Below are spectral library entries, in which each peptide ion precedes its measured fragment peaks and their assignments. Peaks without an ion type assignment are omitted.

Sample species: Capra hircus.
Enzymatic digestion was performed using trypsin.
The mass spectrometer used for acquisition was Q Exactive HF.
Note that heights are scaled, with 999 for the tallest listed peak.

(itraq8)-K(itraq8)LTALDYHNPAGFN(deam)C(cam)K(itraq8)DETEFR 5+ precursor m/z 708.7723
110.071 (966) [imm H]  136.076 (213) [imm Y]  175.119 (109) [y1]  212.104 (72) [int NP]  252.109 (109) [int HN]  301.129 (86) [int YH]  305.209 (74) [cleaved tag]  322.188 (158) [y2]  369.257 (165) [b1²⁺]  425.799 (118) [b2²⁺]
511.841 (160) [b4²⁺]  555.654 (119) [b9³⁺]  568.385 (112) [b5²⁺]  625.896 (999) [b6²⁺]  681.317 (97) [y5]  694.844 (127) [y8²⁺]  752.353 (77) [y9²⁺]  854.394 (103) [y11²⁺]  889.921 (68) [y12²⁺]  938.443 (188) [y13²⁺]
Conf.: firm, 98%

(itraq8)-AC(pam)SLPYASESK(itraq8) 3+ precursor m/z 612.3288
102.055 (104) [imm E]  136.075 (201) [imm Y]  233.129 (999) [int PY-CO]  261.124 (505) [int PY]  305.209 (221) [cleaved tag]  376.245 (681) [b1]  451.314 (363) [y1]  522.296 (130) [a2]  538.347 (645) [y2]  550.291 (323) [b2]
609.329 (193) [a3]  619.313 (757) [b3-H2O]  637.323 (969) [b3]  667.386 (117) [y3]  722.412 (332) [a4]  732.396 (333) [b4-H2O]  750.407 (903) [b4]  754.421 (361) [y4]  825.456 (261) [y5]
Conf.: good, 90%

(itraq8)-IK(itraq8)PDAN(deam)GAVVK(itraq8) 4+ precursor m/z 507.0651
305.209 (442) [cleaved tag]  418.294 (313) [b1]  425.798 (450) [b2²⁺]  451.315 (999) [y1]  531.839 (402) [b4²⁺]  550.380 (275) [y2]  624.867 (187) [b6²⁺]  653.381 (474) [b7²⁺]  688.904 (230) [b8²⁺]
Conf.: good, 95%

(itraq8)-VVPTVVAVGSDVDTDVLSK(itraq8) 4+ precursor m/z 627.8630
171.113 (116) [int VA]  305.210 (199) [cleaved tag]  332.106 (124) [int DTD]  404.276 (479) [b1]  451.313 (475) [y1]  475.348 (101) [a2]  503.345 (999) [b2]  538.345 (823) [y2]  651.428 (300) [y3]  683.433 (413) [b4-H2O]
701.446 (306) [b4]  800.511 (599) [b5]  899.585 (105) [b6]  970.612 (164) [b7]
Conf.: firm, 99%

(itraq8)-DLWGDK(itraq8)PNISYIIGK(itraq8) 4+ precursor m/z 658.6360
136.076 (747) [imm Y]  159.091 (195) [imm W]  212.104 (230) [int PN]  305.211 (266) [cleaved tag]  420.234 (516) [b1]  451.314 (256) [y1]  508.337 (999) [y2]  533.320 (275) [b2]  621.423 (423) [y3]  662.379 (947) [b6²⁺]
691.406 (124) [a3]  719.403 (100) [b3]  767.927 (230) [b8²⁺]  776.416 (125) [b4]  858.980 (359) [b10-H2O²⁺]  867.990 (149) [b10²⁺]  891.451 (385) [b5]
Conf.: firm, 99%